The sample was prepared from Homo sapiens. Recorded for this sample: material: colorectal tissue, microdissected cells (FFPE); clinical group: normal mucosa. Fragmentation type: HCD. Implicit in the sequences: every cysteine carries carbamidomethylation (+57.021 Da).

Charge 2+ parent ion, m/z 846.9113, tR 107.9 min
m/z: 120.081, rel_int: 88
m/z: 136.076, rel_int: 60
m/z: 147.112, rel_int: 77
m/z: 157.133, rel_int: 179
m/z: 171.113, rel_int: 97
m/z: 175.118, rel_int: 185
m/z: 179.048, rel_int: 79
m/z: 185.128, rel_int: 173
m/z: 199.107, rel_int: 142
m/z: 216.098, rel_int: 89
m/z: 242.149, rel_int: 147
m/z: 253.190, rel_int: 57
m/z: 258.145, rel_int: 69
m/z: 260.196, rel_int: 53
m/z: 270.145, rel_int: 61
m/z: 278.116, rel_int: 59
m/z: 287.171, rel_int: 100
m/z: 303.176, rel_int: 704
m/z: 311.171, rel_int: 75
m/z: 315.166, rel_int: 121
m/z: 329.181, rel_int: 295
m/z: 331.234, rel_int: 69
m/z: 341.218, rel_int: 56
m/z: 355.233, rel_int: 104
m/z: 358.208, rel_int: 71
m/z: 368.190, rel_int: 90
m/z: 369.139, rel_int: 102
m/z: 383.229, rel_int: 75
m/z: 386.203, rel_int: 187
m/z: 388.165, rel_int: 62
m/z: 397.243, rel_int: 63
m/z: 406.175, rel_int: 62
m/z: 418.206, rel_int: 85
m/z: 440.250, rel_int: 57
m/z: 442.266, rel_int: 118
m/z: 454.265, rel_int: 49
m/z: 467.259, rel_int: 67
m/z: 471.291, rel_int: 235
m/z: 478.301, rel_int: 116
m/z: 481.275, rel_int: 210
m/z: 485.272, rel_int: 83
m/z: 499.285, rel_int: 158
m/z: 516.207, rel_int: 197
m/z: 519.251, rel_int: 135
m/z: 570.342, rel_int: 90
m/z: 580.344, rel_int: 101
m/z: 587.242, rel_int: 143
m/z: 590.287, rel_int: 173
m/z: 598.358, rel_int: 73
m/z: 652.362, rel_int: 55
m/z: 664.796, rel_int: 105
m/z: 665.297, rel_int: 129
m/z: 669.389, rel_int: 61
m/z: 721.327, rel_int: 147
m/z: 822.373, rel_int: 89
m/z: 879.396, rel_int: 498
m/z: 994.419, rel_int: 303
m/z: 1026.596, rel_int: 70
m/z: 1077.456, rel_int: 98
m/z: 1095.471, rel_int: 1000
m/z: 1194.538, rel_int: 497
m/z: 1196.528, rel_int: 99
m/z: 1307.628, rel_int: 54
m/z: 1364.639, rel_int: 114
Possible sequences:
#1 ALGSGLVTDGTMATDQR: near certain, 99%
Formula: C68H117N21O27S; Monoisotopic mass: 1691.8148 Da; Mass error: -4.0 ppm; Bond coverage: 15 of 16; From protein: D-2-hydroxyglutarate dehydrogenase, mitochondrial (D2HGDH, Q8N465); Location: 361-377; Observed mass: 1691.808 Da
Fragment ions:
y1: 175.118
y2: 303.176
y3: 418.206
y4: 519.251
y5: 590.287
y6: 721.327
y7: 822.373
y8: 879.396
y9: 994.419
y10: 1095.471
y11: 1194.538
y12: 1307.628
y13: 1364.639
b2: 185.128
b3: 242.149
b4: 329.181
b5: 386.203
b6: 499.285
b7: 598.358
y10-H2O: 1077.456
b4-H2O: 311.171
b5-H2O: 368.190
b6-H2O: 481.275
b7-H2O: 580.344
a2: 157.133
a5: 358.208
a6: 471.291
internal LG: 171.113
internal LGS: 258.145
internal LGSG: 315.166